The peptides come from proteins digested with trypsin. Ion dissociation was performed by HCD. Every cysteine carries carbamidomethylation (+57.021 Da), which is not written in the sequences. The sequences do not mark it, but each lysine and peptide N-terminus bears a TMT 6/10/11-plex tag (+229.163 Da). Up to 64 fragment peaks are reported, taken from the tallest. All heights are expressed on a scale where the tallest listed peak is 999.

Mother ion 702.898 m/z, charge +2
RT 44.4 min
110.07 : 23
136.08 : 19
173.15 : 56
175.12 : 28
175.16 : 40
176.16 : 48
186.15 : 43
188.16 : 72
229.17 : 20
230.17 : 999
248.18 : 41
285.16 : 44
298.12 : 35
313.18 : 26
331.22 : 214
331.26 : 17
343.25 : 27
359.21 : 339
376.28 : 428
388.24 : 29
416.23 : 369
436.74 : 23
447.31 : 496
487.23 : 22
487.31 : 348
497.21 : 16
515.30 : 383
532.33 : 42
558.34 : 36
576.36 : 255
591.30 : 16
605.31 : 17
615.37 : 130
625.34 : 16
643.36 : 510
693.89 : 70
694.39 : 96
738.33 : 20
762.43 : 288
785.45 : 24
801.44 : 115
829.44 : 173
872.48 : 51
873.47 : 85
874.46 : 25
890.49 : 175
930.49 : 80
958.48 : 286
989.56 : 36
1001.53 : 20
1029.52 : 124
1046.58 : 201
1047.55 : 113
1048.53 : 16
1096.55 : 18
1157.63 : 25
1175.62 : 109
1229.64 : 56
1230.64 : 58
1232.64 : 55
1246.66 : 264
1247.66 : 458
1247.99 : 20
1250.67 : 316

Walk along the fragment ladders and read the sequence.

The precursor appears at m/z 702.898 with charge 2+; its neutral mass is 1403.781 Da.

Start at 19.018 (water plus a proton) and follow the y series from the C-terminus:
y1 376.28: +357.26 = K(+229.16)
y2 447.31: +71.03 = A
y3 576.36: +129.05 = E
y4 762.43: +186.07 = W
y5 890.49: +128.06 = Q
y6 989.56: +99.07 = V
y7 1046.58: +57.02 = G
Spacing between the final y ion and MH+: 358.21 = E with the terminal +229.16

Starting from a proton (1.007), the b series reads from the N-terminus:
b1 359.21: +358.20 = E with the terminal +229.16
b2 416.23: +57.02 = G
b3 515.30: +99.07 = V
b4 643.36: +128.06 = Q
b5 829.44: +186.08 = W
b6 958.48: +129.04 = E
b7 1029.52: +71.04 = A
What is left from the last b ion to MH+ less water: 357.26 = K(+229.16)

EGVQWEAK matches; calculated mass 1403.781 Da.

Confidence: firm
Ions assigned:
230.17 → intact tag
285.16 → GVQ internal
331.22 → a1
359.21 → b1
376.28 → y1
388.24 → a2
416.23 → b2
436.74 → y5-H2O++
447.31 → y2
487.31 → a3
515.30 → b3
558.34 → y3-H2O
576.36 → y3
615.37 → a4
643.36 → b4
693.89 → precursor-H2O++
694.39 → precursor-NH3++
762.43 → y4
801.44 → a5
829.44 → b5
872.48 → y5-H2O
873.47 → y5-NH3
890.49 → y5
930.49 → a6
958.48 → b6
989.56 → y6
1001.53 → a7
1029.52 → b7
1046.58 → y7